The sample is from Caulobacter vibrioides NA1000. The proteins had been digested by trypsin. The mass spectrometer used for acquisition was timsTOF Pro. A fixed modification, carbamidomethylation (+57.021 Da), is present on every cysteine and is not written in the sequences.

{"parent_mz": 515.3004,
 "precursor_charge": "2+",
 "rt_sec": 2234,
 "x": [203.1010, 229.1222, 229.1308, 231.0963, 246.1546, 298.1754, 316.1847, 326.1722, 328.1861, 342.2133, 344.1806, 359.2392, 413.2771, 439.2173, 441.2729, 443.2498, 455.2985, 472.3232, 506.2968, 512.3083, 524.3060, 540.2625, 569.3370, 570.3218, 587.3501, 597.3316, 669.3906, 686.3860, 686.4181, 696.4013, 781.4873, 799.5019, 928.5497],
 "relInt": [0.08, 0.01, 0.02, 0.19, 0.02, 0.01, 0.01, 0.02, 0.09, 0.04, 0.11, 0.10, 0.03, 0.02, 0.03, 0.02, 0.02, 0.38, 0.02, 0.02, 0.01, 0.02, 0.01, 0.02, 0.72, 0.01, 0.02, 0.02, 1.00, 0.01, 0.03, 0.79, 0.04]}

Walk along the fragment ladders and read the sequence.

The 2+ precursor at m/z 515.3004 corresponds to a neutral mass of 1028.586 Da.

y ions read from the C-terminal end; the starting point is water plus a proton (19.018):
y2 246.1546: +227.1368 = possibly A + R, or L/I + N, or Q + V (order not shown)
y3 359.2392: +113.0846 = L/I
y4 472.3232: +113.0840 = L/I
y5 587.3501: +115.0269 = D
y6 686.4181: +99.0680 = V
y7 799.5019: +113.0838 = L/I
y8 928.5497: +129.0478 = E
The whole peptide (MH+) lies 101.04 above the last y ion, matching T

For the b series, read from the N-terminus and start from a proton (1.007):
b2 231.0963: +230.0890 = possibly E + T, or M + V (order not shown)
b3 344.1806: +113.0843 = L/I
b4 443.2498: +99.0692 = V

What the steps support is TELVDLL[gap 227.1368]; they leave the rest open. L = Leu or Ile.

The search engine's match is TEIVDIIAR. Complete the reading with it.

AR weighs 227.138, for the gap of 227.1368.
Peptide mass: 1028.587 Da (calculated).

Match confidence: 0.99
Peak annotations: a2 = 203.1010, y2-NH3 = 229.1308, b2 = 231.0963, y2 = 246.1546, a3 = 316.1847, b3-H2O = 326.1722, int(IVD) = 328.1861, y3-NH3 = 342.2133, b3 = 344.1806, y3 = 359.2392, int(IVDI) = 441.2729, b4 = 443.2498, y4-NH3 = 455.2985, y4 = 472.3232, parent-H2O(2+) = 506.2968, b5-H2O = 540.2625, y5-H2O = 569.3370, y5-NH3 = 570.3218, y5 = 587.3501, y6-NH3 = 669.3906, y6 = 686.4181, y7-H2O = 781.4873, y7 = 799.5019, y8 = 928.5497